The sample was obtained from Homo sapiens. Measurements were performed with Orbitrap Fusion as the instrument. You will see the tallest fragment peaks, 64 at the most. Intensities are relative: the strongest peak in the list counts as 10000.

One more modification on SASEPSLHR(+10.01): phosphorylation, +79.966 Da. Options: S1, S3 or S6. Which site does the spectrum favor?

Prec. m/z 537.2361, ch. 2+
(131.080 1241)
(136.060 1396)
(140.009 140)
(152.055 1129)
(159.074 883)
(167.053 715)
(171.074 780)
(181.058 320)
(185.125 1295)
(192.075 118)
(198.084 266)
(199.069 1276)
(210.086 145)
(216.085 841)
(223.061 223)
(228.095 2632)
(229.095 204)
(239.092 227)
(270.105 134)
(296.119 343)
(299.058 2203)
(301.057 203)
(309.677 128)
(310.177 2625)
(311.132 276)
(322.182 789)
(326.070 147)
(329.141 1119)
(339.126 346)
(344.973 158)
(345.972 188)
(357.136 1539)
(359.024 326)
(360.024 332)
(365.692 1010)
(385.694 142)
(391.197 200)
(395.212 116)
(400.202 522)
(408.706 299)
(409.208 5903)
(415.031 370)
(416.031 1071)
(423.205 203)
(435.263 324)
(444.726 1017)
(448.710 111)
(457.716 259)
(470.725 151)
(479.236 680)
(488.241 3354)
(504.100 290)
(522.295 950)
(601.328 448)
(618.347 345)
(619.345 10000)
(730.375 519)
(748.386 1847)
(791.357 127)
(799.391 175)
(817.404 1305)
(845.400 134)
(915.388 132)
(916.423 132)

The site is S3, and the peptide is written SAS(+79.97)EPSLHR(+10.01). The site that agrees with b2 at 159.074 and y7 at 915.388 is S3 and not S1. A fit to y5^2 at 310.177, y5 at 619.345 and y6 at 748.386 is obtained with S3 and not with S6.

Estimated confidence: secure, 99%
Fragment matches:
185.125: y1
322.182: y2
435.263: y3
522.295: y4
619.345: y5
310.177: y5^2
748.386: y6
915.388: y7
159.074: b2
326.070: b3
730.375: y6-H2O
365.692: y6-H2O^2
817.404: y7-H3PO4
409.208: y7-H3PO4^2
444.726: y8-H3PO4^2
228.095: b3-H3PO4
357.136: b4-H3PO4
791.357: b8-H3PO4
131.080: a2
488.241: p-H3PO4^2
229.095: b3-H3PO4 isotope